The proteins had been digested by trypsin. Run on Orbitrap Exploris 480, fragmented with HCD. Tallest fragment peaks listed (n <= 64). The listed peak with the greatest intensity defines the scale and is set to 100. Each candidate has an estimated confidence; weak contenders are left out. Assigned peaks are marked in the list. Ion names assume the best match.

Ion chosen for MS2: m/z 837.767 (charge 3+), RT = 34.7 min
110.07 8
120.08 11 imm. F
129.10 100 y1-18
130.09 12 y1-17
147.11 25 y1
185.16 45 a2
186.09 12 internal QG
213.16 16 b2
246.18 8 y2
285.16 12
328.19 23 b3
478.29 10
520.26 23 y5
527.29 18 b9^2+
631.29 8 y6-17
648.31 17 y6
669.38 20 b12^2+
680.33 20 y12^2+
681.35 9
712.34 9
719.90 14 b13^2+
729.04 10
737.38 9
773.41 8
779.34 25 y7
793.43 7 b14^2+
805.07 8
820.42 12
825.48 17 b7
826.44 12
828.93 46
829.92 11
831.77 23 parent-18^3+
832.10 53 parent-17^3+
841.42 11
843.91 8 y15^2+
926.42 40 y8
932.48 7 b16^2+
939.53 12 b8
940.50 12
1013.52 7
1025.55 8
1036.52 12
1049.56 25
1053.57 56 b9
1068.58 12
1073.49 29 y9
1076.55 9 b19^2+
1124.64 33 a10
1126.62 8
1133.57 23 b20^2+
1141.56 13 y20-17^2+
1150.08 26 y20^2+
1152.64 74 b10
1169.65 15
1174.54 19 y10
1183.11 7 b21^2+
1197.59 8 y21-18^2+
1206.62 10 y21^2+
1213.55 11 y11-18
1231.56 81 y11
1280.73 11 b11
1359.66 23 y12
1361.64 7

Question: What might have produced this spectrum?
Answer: VLDILRDNNVKGTFFMQGCNVK, probability 0.99

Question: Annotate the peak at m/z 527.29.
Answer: The annotation at m/z 527.29 is b9^2+, which stands for the first 9 residues (VLDILRDNN), charge 2+.

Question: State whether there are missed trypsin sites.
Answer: The number of missed sites is 2: after R6 and K11.

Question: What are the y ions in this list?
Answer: y1, y2, y5, y6, y7, y8, y9, y10, y11, y12, y15, y20 and y21.

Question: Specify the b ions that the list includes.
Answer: b2, b3, b7, b8, b9, b10, b11, b12, b13, b14, b16, b19, b20 and b21.